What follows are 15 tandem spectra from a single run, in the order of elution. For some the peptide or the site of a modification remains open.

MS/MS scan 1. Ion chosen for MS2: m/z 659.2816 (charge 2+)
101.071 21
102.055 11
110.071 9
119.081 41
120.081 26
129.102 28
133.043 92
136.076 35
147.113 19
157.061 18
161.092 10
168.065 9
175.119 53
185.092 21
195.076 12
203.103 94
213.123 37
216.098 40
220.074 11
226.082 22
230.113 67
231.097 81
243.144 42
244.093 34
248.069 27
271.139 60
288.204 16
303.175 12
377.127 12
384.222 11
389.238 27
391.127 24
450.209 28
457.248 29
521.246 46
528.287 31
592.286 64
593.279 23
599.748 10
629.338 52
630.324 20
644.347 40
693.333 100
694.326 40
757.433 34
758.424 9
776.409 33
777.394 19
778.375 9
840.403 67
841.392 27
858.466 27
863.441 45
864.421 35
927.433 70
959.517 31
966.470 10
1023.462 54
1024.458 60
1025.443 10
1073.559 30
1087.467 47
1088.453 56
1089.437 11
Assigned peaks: 175.119: y1, 303.175: y2, 450.209: y3, 521.246: y4, 592.286: y5, 693.333: y6, 840.403: y7, 927.433: y8, 1087.467: y9, 231.097: b2, 391.127: b3, 457.248: y4-CH4SO, 528.287: y5-CH4SO, 629.338: y6-CH4SO, 863.441: y8-CH4SO, 1023.462: y9-CH4SO, 599.748: y10-H2O++, 203.103: a2, 101.071: imm Q, 120.081: imm F, 133.043: imm C(cam), 1024.458: y9-CH4SO 13C
Best hit: TQ[+0.9840]C[+57.0215]SFTAAM[+15.9949]QR (98%)

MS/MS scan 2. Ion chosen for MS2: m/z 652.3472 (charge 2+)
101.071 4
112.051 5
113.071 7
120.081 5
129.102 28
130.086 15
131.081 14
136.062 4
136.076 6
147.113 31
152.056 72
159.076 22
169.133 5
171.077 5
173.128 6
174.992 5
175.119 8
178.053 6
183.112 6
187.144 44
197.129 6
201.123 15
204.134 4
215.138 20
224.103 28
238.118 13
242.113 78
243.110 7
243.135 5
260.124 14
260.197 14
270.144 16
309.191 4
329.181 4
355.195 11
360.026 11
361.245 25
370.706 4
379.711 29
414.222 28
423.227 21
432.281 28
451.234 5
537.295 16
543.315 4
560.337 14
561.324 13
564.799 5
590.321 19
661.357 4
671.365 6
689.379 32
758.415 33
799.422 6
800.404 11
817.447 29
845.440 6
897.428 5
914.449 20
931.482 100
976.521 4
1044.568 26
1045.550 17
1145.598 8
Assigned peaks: 147.113: y1, 260.197: y2, 361.245: y3, 432.281: y4, 560.337: y5, 689.379: y6, 817.447: y7, 931.482: y8, 1044.568: y9, 1145.598: y10, 159.076: b2, 260.124: b3, 129.102: y1-H2O, 130.086: y1-NH3, 543.315: y5-NH3, 671.365: y6-H2O, 799.422: y7-H2O, 800.404: y7-NH3, 914.449: y8-NH3, 564.799: y10-NH3++, 242.113: b3-H2O, 355.195: b4-H2O, 131.081: a2, 187.144: int(TL-CO), 197.129: int(TL-H2O), 215.138: int(TL), 243.110: int(NQ), 329.181: int(TLN), 101.071: imm Q
Best hit: ASTLNQQ[+0.9840]QATLK (55%); else ASTLNQQQ[+0.9840]ATLK (40%)
The site of the modification is ambiguous.

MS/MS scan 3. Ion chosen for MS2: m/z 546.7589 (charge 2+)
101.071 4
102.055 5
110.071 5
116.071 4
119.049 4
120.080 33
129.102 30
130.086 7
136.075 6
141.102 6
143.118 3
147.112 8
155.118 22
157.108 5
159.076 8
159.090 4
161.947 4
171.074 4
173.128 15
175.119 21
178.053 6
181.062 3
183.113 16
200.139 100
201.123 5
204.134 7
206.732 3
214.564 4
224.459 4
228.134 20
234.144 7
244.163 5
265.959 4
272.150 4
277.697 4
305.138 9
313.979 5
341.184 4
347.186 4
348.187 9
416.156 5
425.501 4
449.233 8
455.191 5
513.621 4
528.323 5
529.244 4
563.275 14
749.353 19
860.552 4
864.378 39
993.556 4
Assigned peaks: 147.112: y1, 234.144: y2, 348.187: y3, 449.233: y4, 563.275: y5, 749.353: y6, 864.378: y7, 228.134: b2, 529.244: b4, 129.102: y1-H2O, 130.086: y1-NH3, 200.139: a2, 416.156: int(DWN), 159.090: imm W
Best hit: NIDWNTNSK isolated at M+1 (99%)

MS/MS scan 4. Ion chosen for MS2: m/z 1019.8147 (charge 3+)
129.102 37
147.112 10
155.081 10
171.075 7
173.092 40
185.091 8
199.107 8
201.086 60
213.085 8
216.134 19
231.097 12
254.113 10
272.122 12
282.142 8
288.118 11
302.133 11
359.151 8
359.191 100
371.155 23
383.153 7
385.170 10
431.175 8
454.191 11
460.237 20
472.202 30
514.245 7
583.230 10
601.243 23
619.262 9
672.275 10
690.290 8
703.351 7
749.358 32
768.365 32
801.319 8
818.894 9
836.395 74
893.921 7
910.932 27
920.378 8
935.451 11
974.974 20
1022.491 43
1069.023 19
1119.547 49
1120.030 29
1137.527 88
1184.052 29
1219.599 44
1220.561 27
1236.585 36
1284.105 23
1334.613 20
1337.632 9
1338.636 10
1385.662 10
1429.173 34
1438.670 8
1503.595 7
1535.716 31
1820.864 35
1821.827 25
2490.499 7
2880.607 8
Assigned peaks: 147.112: y1, 359.191: y3, 460.237: y4, 749.358: y7, 836.395: y8, 935.451: y9, 1022.491: y10, 1137.527: y11, 1236.585: y12, 1337.632: y13, 1438.670: y14, 1535.716: y15, 768.365: y15++, 818.894: y16++, 974.974: y19++, 1069.023: y21++, 1119.547: y22++, 1184.052: y23++, 1219.599: y24++, 1284.105: y25++, 1334.613: y26++, 201.086: b2, 288.118: b3, 619.262: b6, 690.290: b7, 920.378: b9, 1820.864: b18, 910.932: b18++, 129.102: y1-H2O, 371.155: b4-H2O, 472.202: b5-H2O, 601.243: b6-H2O, 672.275: b7-H2O, 801.319: b8-H2O, 173.092: a2, 185.091: int(PS), 199.107: int(TP), 213.085: int(PD), 216.134: int(SK), 231.097: int(TE), 302.133: int(TEA), 431.175: int(TEAE), 514.245: int(PTTVD), 1338.636: y13 13C
Best hit: AESTTEAETTSKPSTPTTVDSVSSTTTPDK isolated at M+1 (99%)

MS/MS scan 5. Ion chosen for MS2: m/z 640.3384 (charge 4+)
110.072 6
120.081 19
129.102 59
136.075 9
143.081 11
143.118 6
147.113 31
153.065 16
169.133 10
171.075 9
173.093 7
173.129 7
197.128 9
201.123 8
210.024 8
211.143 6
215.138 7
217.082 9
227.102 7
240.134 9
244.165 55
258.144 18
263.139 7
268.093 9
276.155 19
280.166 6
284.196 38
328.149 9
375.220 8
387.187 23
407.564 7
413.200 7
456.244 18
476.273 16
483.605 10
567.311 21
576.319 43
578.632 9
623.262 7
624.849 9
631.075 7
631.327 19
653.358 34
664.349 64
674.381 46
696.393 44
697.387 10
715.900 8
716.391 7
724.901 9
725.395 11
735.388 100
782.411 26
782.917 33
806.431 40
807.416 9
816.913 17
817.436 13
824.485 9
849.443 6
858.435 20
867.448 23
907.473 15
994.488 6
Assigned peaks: 147.113: y1, 276.155: y2, 375.220: y3, 476.273: y4, 664.349: y6, 735.388: y7, 806.431: y8, 907.473: y9, 258.144: b2, 387.187: b3, 696.393: b6, 824.485: b7, 576.319: b10++, 624.849: b11++, 674.381: b12++, 724.901: b13++, 483.605: b13+++, 782.411: b14++, 129.102: y1-H2O, 240.134: b2-H2O, 567.311: b10-H2O++, 715.900: b13-H2O++, 716.391: b13-NH3++, 867.448: b16-H2O++, 143.081: int(AA), 169.133: int(PV-CO), 173.093: int(TA), 173.129: int(VT-CO), 197.128: int(PV), 201.123: int(VT), 211.143: int(PI), 217.082: int(TD), 227.102: int(EP), 328.149: int(PET), 413.200: int(PVTD), 456.244: int(KPET), 782.917: b14++ 13C
Best hit: KEEPIVKPETPVTDSTAASTTVEK isolated at M+1 (99%)

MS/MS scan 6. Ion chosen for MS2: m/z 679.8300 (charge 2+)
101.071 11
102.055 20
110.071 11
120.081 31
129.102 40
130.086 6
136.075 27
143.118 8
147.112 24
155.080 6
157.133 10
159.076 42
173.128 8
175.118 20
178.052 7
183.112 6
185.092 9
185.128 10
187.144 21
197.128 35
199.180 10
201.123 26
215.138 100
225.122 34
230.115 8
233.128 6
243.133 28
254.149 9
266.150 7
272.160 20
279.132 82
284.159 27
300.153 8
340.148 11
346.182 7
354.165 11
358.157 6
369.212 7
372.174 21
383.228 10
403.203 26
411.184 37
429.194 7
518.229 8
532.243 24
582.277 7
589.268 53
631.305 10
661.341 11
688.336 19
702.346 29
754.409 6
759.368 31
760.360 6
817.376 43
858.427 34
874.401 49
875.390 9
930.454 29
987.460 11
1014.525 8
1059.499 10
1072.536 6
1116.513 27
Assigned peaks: 175.118: y1, 346.182: y3, 518.229: y4, 589.268: y5, 688.336: y6, 759.368: y7, 874.401: y8, 1116.513: y10, 243.133: b2, 372.174: b3, 429.194: y8-NH3++, 225.122: b2-H2O, 354.165: b3-H2O, 582.277: b5-H2O, 102.055: a1, 215.138: a2, 300.153: int(IDA), 340.148: int(EID-H2O), 358.157: int(EID)
Best hit: EIEIDAVAD[+57.0215]NGR (55%)

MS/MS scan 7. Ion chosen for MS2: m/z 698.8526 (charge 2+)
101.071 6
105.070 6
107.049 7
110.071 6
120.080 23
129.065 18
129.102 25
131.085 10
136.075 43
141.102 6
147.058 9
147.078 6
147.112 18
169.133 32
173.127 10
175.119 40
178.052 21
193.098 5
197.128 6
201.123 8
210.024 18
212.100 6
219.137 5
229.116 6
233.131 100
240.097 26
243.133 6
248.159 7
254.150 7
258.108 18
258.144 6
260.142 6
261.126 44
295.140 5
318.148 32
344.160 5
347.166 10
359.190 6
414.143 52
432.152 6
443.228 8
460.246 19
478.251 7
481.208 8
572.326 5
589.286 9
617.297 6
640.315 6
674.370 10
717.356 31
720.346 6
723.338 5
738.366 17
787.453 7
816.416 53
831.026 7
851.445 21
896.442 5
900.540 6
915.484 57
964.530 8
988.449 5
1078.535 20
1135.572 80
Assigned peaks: 175.119: y1, 347.166: y3, 460.246: y4, 589.286: y5, 717.356: y6, 816.416: y7, 915.484: y8, 1078.535: y9, 1135.572: y10, 261.126: b2, 318.148: b3, 481.208: b4, 443.228: y4-NH3, 197.128: b2-CH4SO, 254.150: b3-CH4SO, 233.131: a2, 240.097: int(QE-H2O), 243.133: int(EI), 258.108: int(QE), 101.071: imm Q, 136.075: imm Y
Best hit: M[+15.9949]IGYVVQEIGDR isolated at M+1 (99%)

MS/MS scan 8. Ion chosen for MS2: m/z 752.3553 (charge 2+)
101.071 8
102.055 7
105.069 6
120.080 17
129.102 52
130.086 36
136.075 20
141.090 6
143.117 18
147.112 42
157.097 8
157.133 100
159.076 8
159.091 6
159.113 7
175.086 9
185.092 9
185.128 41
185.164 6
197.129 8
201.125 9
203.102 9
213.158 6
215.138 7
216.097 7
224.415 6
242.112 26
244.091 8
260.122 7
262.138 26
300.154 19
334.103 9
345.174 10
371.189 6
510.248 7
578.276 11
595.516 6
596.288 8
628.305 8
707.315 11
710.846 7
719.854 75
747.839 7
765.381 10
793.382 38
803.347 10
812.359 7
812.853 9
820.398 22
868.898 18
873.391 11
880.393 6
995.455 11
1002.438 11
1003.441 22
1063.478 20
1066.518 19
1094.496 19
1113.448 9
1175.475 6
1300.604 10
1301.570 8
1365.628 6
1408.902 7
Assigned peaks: 147.112: y1, 262.138: y2, 510.248: y4, 873.391: y7, 1002.438: y8, 1300.604: y11, 203.102: b2, 260.122: b3, 1094.496: b10, 129.102: y1-H2O, 130.086: y1-NH3, 185.092: b2-H2O, 242.112: b3-H2O, 371.189: int(IQE), 101.071: imm Q, 102.055: imm E, 120.080: imm F, 1003.441: y8 13C
Best hit: TTGIQESEFTFDK isolated at M+1 (99%)

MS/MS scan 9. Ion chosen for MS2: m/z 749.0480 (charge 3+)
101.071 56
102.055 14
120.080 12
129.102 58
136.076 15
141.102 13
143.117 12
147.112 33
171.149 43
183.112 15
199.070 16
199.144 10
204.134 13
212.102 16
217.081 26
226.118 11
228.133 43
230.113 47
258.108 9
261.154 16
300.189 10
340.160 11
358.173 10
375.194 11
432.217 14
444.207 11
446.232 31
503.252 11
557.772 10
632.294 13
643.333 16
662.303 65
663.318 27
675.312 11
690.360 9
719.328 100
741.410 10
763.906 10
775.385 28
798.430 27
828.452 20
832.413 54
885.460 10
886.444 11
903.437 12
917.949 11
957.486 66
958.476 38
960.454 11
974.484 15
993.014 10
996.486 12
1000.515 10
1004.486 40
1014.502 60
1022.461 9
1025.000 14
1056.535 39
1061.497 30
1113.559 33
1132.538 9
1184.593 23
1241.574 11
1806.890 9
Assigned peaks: 147.112: y1, 261.154: y2, 375.194: y3, 446.232: y4, 662.303: y6, 775.385: y7, 903.437: y8, 1004.486: y9, 1132.538: y10, 798.430: b6, 885.460: b7, 1014.502: b8, 1113.559: b9, 129.102: y1-H2O, 358.173: y3-NH3, 557.772: y10-H2O++, 996.486: b8-H2O, 663.318: b11-NH3++, 444.207: int(SEVQ), 101.071: imm Q, 102.055: imm E
Best hit: KLEQE[+57.0215]LSEVQTQLSEANNK (30%); else KLE[+57.0215]QELSEVQTQLSEANNK (30%)
The site of the modification is ambiguous.

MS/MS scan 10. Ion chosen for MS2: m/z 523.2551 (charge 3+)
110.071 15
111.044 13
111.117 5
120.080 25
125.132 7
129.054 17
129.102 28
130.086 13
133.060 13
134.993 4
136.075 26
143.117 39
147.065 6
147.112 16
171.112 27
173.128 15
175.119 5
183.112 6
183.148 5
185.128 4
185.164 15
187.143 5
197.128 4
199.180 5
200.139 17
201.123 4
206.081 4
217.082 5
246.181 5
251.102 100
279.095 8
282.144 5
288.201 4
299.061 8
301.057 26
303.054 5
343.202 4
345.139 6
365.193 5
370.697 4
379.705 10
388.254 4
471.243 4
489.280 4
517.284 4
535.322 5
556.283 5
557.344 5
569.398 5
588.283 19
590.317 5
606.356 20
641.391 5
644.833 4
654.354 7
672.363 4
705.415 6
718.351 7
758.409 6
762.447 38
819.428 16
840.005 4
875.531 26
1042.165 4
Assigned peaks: 147.112: y1, 718.351: y6, 588.283: y10++, 644.833: y11++, 279.095: b2, 129.102: y1-H2O, 130.086: y1-NH3, 282.144: y5-H2O++, 654.354: y6-CH4SO, 471.243: y8-H2O++, 556.283: y10-CH4SO++, 251.102: a2, 345.139: int(SEQ), 110.071: imm H, 136.075: imm Y
Best hit: DYLSEQIHSLSM[+15.9949]K isolated at M+1 (60%)

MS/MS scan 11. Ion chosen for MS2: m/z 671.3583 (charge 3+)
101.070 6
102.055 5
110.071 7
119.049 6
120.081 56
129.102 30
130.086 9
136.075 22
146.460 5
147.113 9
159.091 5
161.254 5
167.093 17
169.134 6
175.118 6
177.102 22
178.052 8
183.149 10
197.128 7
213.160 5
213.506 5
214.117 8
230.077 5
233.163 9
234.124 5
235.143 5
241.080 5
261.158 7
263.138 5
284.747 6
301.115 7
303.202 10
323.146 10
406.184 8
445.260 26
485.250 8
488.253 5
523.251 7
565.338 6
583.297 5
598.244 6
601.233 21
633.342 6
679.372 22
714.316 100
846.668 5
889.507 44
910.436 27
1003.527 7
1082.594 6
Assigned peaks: 147.113: y1, 303.202: y3, 565.338: y5, 679.372: y6, 889.507: y8, 445.260: y8++, 323.146: b2, 601.233: b4, 301.115: b4++, 714.316: b5, 406.184: b6++, 910.436: b7, 129.102: y1-H2O, 130.086: y1-NH3, 167.093: a1, 169.134: int(PV-CO), 197.128: int(PV), 214.117: int(VN), 235.143: int(YV-CO), 263.138: int(YV), 101.070: imm Q, 110.071: imm H, 136.075: imm Y
Best hit: [+57.0215]-HQYDLPVVNPINYVGVK (50%); else H[+57.0215]QYDLPVVNPINYVGVK (25%)
The site of the modification is ambiguous.

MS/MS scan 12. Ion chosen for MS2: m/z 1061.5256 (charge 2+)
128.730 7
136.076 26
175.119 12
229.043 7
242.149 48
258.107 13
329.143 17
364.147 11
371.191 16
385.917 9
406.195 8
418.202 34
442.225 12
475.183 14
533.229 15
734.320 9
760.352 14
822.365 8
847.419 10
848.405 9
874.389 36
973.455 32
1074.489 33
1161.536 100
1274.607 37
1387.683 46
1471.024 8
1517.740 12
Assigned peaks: 175.119: y1, 418.202: y3, 533.229: y4, 760.352: y6, 874.389: y7, 973.455: y8, 1161.536: y10, 1274.607: y11, 1387.683: y12, 242.149: b2, 371.191: b3, 442.225: b4, 734.320: b6, 847.419: b7, 258.107: int(QE), 329.143: int(QEA), 364.147: int(EAY), 406.195: int(YEL), 136.076: imm Y
Best hit: IQEAYELLSTVNNIDNER isolated at M+1 (99%)

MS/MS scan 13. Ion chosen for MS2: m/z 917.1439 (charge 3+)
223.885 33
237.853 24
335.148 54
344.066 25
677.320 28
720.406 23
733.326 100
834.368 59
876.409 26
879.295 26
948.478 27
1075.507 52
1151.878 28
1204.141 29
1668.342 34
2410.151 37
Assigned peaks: 335.148: y2, 733.326: y6, 834.368: y7, 1075.507: y9
Best hit: TETITIQSVYEVPLVQITPVSDC[+57.0215]R isolated at M+1 (60%)

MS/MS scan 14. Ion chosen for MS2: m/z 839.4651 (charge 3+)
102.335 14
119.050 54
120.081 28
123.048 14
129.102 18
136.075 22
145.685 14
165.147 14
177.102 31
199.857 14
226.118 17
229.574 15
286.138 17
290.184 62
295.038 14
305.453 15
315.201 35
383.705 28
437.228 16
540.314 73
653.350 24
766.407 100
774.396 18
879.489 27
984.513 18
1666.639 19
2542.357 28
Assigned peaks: 315.201: y3, 540.314: y5, 766.407: y7, 383.705: y7++, 879.489: y8, 774.396: b7, 129.102: y1-H2O, 226.118: int(PQ), 286.138: int(DGL), 120.081: imm F
Best hit: LEDGLVFPIPTNIQVIPEPQPAK isolated at M+1 (60%)

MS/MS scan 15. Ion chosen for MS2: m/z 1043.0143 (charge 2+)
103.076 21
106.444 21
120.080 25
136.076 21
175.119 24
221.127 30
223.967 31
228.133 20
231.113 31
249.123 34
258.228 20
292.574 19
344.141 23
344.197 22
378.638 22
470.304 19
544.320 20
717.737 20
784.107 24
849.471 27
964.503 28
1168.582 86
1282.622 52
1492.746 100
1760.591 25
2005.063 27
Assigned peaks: 175.119: y1, 849.471: y7, 964.503: y8, 1168.582: y10, 1282.622: y11, 1492.746: y13, 249.123: b2, 231.113: b2-H2O, 344.197: b3-H2O, 221.127: a2, 228.133: int(IN), 344.141: int(IDD), 120.080: imm F, 136.076: imm Y
Best hit: FTIDDPINGFDYADIIVR isolated at M+1 (85%); else FTIDDPIN[+0.9840]GFDYADIIVR (5%)
A deamidated peptide is hard to tell from a heavier isotope of the unmodified one.

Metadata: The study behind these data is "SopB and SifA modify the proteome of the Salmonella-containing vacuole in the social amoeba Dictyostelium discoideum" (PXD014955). The study covers Dictyostelium discoideum and Salmonella enterica subsp. enterica serovar Typhimurium str. 14028S. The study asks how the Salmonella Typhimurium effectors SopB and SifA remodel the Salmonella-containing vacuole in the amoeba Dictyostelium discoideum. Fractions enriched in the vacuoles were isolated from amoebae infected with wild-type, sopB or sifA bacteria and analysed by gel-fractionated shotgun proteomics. Sample conditions: fraction: gel slice 2. Digest: trypsin. Note that the data were acquired on Q Exactive with HCD fragmentation.